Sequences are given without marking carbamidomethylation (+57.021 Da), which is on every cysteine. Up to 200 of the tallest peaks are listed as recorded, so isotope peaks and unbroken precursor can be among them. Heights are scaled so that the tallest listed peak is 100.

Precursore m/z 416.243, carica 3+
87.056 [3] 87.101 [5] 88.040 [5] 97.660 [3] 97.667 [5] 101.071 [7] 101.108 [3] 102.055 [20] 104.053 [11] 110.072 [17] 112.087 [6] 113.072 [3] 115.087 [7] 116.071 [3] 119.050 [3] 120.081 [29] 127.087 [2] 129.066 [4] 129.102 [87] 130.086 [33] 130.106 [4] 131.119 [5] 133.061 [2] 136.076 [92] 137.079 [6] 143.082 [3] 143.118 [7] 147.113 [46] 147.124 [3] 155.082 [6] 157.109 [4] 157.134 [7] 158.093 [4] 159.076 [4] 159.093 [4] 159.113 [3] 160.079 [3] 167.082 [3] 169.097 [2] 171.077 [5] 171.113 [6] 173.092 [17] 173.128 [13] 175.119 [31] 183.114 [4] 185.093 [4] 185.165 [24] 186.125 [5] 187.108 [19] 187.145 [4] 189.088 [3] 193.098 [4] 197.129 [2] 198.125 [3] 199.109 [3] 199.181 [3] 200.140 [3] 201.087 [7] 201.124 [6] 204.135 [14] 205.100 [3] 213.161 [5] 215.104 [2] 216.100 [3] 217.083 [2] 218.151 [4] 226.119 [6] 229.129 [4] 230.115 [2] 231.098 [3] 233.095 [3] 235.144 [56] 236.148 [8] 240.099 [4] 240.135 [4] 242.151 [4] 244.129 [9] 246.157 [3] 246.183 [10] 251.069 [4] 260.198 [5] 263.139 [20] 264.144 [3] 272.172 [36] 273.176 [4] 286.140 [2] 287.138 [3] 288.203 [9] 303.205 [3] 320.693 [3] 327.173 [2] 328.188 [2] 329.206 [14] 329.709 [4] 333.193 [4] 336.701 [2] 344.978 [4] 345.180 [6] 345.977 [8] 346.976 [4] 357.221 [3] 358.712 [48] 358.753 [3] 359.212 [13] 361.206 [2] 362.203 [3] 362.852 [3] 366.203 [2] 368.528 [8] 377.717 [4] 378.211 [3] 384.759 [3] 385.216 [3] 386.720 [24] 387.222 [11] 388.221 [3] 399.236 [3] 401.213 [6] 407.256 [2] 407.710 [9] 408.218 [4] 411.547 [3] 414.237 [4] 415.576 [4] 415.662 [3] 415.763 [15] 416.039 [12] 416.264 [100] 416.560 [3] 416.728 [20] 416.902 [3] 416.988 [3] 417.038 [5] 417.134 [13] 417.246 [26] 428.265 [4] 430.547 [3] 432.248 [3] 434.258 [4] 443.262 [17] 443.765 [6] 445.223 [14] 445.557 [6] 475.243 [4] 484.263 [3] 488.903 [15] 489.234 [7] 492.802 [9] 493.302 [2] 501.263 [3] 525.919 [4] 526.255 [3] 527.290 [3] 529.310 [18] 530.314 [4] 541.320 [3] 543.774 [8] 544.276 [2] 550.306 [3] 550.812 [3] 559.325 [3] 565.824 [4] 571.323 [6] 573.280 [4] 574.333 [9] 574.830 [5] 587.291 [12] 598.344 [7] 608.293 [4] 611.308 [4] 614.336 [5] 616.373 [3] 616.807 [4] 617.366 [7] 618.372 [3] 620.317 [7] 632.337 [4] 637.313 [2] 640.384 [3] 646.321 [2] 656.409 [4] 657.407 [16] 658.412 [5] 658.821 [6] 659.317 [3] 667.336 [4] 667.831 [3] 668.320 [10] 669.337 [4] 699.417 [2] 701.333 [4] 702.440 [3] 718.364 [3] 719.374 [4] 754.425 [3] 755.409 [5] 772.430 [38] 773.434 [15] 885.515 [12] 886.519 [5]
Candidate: VYVIN(+0.98)KKEPR - 99%
Chemical formula: C57H95N15O16
Observed mass: 1245.707 Da
Order not fixed by the main ion series: none
Interpreted peaks:
101.108  immonium K
102.055  immonium E
112.087  immonium R-NH3
136.076  immonium Y
137.079  immonium Y isotope
157.109  y1-H2O+
158.093  y1-NH3+
175.119  y1+
235.144  a2+
236.148  a2+ isotope
263.139  b2+
264.144  b2+ isotope
272.172  y2+
273.176  y2+ isotope
320.693  y5-NH3++
328.188  int VIN(+0.98)
329.206  y5++
329.709  y5++ isotope
377.717  y6-H2O++
378.211  y6-NH3++
386.720  y6++
387.222  y6++ isotope
401.213  y3+
434.258  y7-H2O++
443.262  y7++
443.765  y7++ isotope
501.263  int N(+0.98)KKE
529.310  y4+
530.314  y4+ isotope
574.333  y9++
574.830  y9++ isotope
640.384  y5-NH3+
657.407  y5+
658.412  y5+ isotope
754.425  y6-H2O+
755.409  y6-NH3+
772.430  y6+
773.434  y6+ isotope
885.515  y7+
886.519  y7+ isotope

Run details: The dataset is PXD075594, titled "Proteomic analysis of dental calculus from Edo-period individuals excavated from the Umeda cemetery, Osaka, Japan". Experimental condition: organism: Homo sapiens; material: dental calculus (archaeological). The sample was digested using trypsin. These are HCD spectra acquired on Q Exactive Plus.